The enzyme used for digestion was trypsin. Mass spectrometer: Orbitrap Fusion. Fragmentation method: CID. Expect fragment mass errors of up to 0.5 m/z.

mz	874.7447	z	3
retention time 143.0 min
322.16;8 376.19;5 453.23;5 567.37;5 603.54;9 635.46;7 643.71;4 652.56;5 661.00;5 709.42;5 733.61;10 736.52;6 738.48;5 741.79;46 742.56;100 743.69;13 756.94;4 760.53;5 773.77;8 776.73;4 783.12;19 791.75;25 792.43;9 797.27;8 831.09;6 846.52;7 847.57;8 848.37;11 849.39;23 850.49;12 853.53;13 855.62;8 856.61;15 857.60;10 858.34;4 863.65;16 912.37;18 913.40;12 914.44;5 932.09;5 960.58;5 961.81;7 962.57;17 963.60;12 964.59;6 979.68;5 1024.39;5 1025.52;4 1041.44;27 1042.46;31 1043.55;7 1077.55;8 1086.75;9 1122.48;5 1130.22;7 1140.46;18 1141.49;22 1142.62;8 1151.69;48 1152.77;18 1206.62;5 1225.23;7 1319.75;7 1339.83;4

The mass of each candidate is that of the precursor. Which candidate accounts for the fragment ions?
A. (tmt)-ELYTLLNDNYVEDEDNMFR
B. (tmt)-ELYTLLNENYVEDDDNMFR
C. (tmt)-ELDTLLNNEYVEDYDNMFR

B fits best.

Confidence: 0.99
Peak annotations:
| m/z | ion |
|---|---|
| 322.16 | y_2 |
| 453.23 | y_3 |
| 567.37 | y_4 |
| 603.54 | b_8++ |
| 635.46 | b_3 |
| 709.42 | y_11++ |
| 736.52 | b_4 |
| 741.79 | b_10++ |
| 773.77 | y_12++ |
| 791.75 | b_11++ |
| 797.27 | y_6 |
| 831.09 | y_13++ |
| 849.39 | b_5 |
| 850.49 | b_5 iso1 |
| 912.37 | y_7 |
| 913.40 | y_7 iso1 |
| 962.57 | b_6 |
| 963.60 | b_6 iso1 |
| 1024.39 | y_8-NH3 |
| 1041.44 | y_8 |
| 1122.48 | y_9-H2O |
| 1140.46 | y_9 |
| 1319.75 | b_9 |